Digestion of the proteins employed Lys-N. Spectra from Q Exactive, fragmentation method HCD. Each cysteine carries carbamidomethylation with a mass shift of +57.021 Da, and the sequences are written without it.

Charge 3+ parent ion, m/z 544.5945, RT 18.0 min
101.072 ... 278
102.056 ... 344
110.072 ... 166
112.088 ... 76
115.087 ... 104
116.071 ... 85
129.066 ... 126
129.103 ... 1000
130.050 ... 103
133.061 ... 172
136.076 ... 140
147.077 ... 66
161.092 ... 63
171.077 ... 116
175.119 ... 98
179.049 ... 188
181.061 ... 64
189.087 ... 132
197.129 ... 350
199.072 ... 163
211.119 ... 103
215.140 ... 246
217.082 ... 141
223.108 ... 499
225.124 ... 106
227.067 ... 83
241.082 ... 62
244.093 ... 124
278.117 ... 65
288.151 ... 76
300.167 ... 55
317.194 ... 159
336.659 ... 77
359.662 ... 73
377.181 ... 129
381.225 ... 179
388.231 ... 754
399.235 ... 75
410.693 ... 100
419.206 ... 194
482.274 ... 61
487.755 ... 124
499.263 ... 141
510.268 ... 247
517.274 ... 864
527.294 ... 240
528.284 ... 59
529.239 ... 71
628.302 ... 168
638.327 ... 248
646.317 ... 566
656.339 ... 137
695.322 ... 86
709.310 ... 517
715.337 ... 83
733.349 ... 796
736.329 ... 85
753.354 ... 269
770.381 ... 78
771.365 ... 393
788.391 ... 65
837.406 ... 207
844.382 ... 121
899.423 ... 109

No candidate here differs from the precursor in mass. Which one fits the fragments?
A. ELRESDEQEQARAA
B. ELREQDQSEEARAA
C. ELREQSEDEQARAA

Answer: B, ELREQDQSEEARAA.

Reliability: almost certain
Ion assignments: 161.092 = y2; 317.194 = y3; 388.231 = y4; 517.274 = y5; 646.317 = y6; 733.349 = y7; 695.322 = y12^2+; 399.235 = b3; 656.339 = b5; 771.365 = b6; 899.423 = b7; 300.167 = y3-17; 499.263 = y5-18; 628.302 = y6-18; 715.337 = y7-18; 844.382 = y8-17; 225.124 = b2-18; 381.225 = b3-18; 510.268 = b4-18; 638.327 = b5-18; 753.354 = b6-18; 377.181 = b6-18^2+; 102.056 = a1; 215.140 = a2; 189.087 = int. SE-28; 199.072 = int. SE-18; 217.082 = int. SE; 244.093 = int. QD; 527.294 = int. LREQ; 529.239 = int. REQD; 101.072 = immonium Q; 112.088 = immonium R-17